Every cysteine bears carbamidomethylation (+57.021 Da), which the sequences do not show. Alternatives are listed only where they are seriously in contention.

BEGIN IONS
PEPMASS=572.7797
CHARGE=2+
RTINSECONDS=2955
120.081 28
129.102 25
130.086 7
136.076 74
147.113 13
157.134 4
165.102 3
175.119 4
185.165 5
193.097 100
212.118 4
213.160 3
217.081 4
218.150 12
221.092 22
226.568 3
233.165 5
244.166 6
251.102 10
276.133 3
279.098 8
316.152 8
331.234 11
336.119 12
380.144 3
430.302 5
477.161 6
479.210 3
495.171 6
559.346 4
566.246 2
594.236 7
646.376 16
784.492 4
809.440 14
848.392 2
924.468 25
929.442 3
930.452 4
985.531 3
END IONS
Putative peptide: GYDYSEVIAK (near certain, 99%)
PTMs: none | Theoretical neutral mass: 1143.5448 Da | Error: +0.0 ppm | Species: Fervidobacterium pennivorans | Measured neutral mass: 1143.545 Da | Peptide ends: one end was not made by the enzyme | Order taken from the database: G1-Y2
Annotated peaks: y_1-H2O 129.10, y_1-NH3 130.09, imm(Y) 136.08, y_1 147.11, int(VI-CO) 185.17, a_2 193.10, int(VI) 213.16, int(SE) 217.08, y_2 218.15, b_2 221.09, int(YS) 251.10, int(YD) 279.10, int(SEV) 316.15, y_3 331.23, b_3 336.12, int(YSE) 380.14, y_4 430.30, int(YSEV) 479.21, int(DYSE) 495.17, y_5 559.35, y_6 646.38, y_7 809.44, y_8 924.47

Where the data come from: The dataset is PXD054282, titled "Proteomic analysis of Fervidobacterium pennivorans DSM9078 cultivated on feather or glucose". Derived from Fervidobacterium pennivorans DSM 9078. Sample details: strain: DSM 9078; genome: CP003260. Cleavage enzyme: trypsin. Instrument used: Orbitrap Exploris 480.